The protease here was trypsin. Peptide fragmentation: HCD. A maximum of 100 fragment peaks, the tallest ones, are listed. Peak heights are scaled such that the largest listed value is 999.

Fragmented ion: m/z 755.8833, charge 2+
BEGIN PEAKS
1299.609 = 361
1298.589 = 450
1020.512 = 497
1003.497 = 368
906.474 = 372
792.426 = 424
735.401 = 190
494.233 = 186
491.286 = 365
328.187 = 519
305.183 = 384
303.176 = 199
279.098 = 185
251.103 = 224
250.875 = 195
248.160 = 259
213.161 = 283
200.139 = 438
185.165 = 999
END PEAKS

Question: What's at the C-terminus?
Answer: Lysine, written K.

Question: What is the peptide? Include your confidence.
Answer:
1) VLDYNNGPFSVGTK, 99%

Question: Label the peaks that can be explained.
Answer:
185.165 a2
328.187 b3
1020.512 y10
1298.589 y12
792.426 y8
305.183 y3
906.474 y9
1003.497 y10-NH3
491.286 y5
213.161 b2
248.160 y2
251.103 int DY-CO
735.401 y7
279.098 int DY

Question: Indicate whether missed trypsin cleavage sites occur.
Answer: Count: 0.

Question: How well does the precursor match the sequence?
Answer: The m/z should be 755.8805 in theory, so the error is +3.8 ppm.